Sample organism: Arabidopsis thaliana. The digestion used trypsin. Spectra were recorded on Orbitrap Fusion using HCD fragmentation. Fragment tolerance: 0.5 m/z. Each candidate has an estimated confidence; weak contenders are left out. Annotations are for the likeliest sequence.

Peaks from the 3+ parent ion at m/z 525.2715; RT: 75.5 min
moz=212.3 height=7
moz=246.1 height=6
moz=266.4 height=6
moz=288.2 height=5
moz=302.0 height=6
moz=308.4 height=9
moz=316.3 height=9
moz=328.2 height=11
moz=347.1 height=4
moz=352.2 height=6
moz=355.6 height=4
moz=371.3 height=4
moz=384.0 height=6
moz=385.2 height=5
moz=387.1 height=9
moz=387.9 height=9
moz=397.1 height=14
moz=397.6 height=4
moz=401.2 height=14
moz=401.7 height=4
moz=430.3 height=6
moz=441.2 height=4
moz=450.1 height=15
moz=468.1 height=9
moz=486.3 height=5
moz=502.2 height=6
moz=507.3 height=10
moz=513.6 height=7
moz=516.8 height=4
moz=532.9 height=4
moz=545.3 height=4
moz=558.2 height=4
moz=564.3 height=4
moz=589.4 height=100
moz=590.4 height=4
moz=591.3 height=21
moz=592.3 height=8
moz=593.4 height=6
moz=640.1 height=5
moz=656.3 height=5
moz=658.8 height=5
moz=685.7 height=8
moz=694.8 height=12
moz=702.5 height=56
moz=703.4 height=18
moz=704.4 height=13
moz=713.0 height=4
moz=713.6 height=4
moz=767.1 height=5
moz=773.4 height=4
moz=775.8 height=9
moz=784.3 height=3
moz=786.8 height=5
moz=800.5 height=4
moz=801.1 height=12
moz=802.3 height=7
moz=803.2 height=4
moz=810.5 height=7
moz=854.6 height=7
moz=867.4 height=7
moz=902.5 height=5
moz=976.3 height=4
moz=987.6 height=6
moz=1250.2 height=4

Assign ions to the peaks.
288.2: y(2), 328.2: b(4), 387.1: a(5) or y(7)++, 397.1: b(5)-H2O, 401.2: y(3) or b(9)++, 468.1: b(6)-H2O, 486.3: b(6), 589.4: y(5), 590.4: y(5) M+1, 694.8: y(14)++, 702.5: y(6), 703.4: y(6) M+1, 773.4: y(7), 801.1: b(9), 802.3: b(9) M+1, 902.5: y(8)

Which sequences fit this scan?
NAAASAADEALGMILR
Probability: 0.99
Next best: nothing close

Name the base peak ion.
Assignment for m/z 589.4: y(5), i.e. the last 5 residues (GMILR), charge 1+.

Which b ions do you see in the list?
b4, b6 and b9.

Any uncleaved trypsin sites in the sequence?
Count: 0.